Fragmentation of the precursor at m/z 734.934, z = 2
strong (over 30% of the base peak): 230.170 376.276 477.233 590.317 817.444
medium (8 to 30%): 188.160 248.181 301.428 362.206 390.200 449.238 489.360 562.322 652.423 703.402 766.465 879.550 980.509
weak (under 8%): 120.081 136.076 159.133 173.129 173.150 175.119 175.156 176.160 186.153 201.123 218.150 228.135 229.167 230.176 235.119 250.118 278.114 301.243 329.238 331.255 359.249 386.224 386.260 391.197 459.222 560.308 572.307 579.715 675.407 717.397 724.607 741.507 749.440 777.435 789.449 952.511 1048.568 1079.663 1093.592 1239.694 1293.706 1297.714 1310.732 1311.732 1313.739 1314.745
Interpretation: [TMT6plex]-C[Carbamidomethyl]SILNYLK[TMT6plex]
Estimated probability: 99%
Mods: a TMT 6/10/11-plex tag on the N-terminus, carbamidomethylation on C1 and a TMT 6/10/11-plex tag on K8 | Formula: C61[13C]8H115N13[15N]2O17S | Theoretical neutral mass: 1467.8525 Da | Backbone bonds with an ion: 7 of 7 | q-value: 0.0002 | Protein: Glutamate--cysteine ligase catalytic subunit (Gclc, P97494) | Protein's organism: Mus musculus | Neutral mass: 1467.853 Da
Assignments: 136.076 (imm. Y), 173.129 (int. SI-CO), 201.123 (int. SI), 228.135 (int. LN), 230.170 (intact tag), 250.118 (int. NY-CO), 278.114 (int. NY), 359.249 (y1-NH3), 362.206 (a1), 376.276 (y1), 390.200 (b1), 391.197 (int. LNY), 449.238 (a2), 459.222 (b2-H2O), 477.233 (b2), 489.360 (y2), 562.322 (a3), 572.307 (b3-H2O), 590.317 (b3), 652.423 (y3), 675.407 (a4), 703.402 (b4), 749.440 (y4-NH3), 766.465 (y4), 789.449 (a5), 817.444 (b5), 879.550 (y5), 952.511 (a6), 980.509 (b6), 1079.663 (y7), 1093.592 (b7)

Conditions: The sample under study is from Mus musculus. Enzymatic digestion was performed using trypsin. Fragmentation was carried out by HCD, with Q Exactive HF as the instrument.